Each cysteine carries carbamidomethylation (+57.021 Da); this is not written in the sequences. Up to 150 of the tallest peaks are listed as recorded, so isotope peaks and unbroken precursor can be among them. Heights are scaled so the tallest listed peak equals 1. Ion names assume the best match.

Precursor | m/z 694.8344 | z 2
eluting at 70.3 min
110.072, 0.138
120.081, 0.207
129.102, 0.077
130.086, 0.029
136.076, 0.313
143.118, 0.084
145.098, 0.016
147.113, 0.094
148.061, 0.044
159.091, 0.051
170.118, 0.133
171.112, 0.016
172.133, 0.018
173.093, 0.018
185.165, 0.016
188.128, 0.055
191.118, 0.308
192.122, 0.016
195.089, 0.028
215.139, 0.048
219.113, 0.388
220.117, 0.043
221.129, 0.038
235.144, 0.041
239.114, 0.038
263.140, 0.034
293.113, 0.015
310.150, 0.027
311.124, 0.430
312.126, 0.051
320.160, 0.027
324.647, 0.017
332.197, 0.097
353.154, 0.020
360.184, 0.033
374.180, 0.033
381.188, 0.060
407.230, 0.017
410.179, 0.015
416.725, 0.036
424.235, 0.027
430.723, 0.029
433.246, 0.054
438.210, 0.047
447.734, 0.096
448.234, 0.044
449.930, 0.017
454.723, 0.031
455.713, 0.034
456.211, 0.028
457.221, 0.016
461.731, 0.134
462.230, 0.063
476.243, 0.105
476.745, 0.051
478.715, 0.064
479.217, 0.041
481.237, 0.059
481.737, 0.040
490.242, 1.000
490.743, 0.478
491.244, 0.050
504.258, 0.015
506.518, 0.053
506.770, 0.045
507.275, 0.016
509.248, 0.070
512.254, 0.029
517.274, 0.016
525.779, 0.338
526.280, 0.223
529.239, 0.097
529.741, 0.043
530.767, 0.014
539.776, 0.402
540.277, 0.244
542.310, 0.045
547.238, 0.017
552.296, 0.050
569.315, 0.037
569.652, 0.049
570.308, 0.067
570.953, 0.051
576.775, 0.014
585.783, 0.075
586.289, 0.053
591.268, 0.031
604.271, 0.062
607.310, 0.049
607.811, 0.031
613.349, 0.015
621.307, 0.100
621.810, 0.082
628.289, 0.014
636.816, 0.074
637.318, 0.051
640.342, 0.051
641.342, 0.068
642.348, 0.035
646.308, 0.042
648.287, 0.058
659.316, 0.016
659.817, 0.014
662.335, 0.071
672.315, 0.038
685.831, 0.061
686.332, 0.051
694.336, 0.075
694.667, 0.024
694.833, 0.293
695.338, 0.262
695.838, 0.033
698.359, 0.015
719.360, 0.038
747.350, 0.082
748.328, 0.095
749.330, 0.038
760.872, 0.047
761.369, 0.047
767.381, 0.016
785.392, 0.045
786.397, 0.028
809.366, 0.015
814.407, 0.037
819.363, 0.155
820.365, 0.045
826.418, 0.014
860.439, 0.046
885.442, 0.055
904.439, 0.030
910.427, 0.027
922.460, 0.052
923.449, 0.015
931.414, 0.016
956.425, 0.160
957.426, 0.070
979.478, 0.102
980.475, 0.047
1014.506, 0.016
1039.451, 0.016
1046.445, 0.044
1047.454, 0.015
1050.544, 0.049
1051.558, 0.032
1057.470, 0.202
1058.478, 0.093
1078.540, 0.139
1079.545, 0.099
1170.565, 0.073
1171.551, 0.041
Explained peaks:
148.061  y1 +E
311.124  y2 +Y
604.271  y5 +HGV
748.328  y7 +GS
819.363  y8 +A
956.425  y9 +H
478.715  y9++
1057.470  y10 +T
529.239  y10++
1170.565  y11 +I
585.783  y11++
659.316  y12++ +F
219.113  b2 +AF
332.197  b3 +I
433.246  b4 +T
570.308  b5 +H
641.342  b6 +A
698.359  b7 +G
785.392  b8 +S
922.460  b9 +H
461.731  b9++
979.478  b10 +G
490.242  b10++
1078.540  b11 +V
539.776  b11++
621.307  b12++ +Y
293.113  y2-H2O
1039.451  y10-H2O
576.775  y11-H2O++
552.296  b5-H2O
767.381  b8-H2O
904.439  b9-H2O
481.237  b10-H2O++
530.767  b11-H2O++
191.118  a2
542.310  a5
613.349  a6
1050.544  a11
685.831  p-H2O++
694.833  p++
195.089  internal HG
215.139  internal IT
235.144  internal VY-CO
239.114  internal TH
263.140  internal VY
310.150  internal THA
320.160  internal GVY
381.188  internal SHGV
457.221  internal HGVY
110.072  H immonium
120.081  F immonium
136.076  Y immonium
192.122  a2 isotope
220.117  b2 isotope
312.126  y2 isotope
462.230  b9++ isotope
479.217  y9++ isotope
481.737  b10-H2O++ isotope
490.743  b10++ isotope
491.244  b10++ 2nd isotope
529.741  y10++ isotope
540.277  b11++ isotope
586.289  y11++ isotope
621.810  b12++ isotope
642.348  b6 isotope
659.817  y12++ isotope
686.332  p-H2O++ isotope
695.338  p++ isotope
695.838  p++ 2nd isotope
749.330  y7 isotope
786.397  b8 isotope
820.365  y8 isotope
957.426  y9 isotope
980.475  b10 isotope
1058.478  y10 isotope
1079.545  b11 isotope
Top candidate: AFITHAGSHGVYE - 99%
Elemental formula: C63H89N17O19
Theoretical neutral mass: 1387.6521 Da
Precursor error: +1.6 ppm
Explained intensity: 70%
Backbone bonds with an ion: 12 of 12
Neutral mass: 1387.654 Da

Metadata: Sample organism: Homo sapiens. The sample: method: Q Exactive, LC-MS/MS. The fragmentation method was HCD.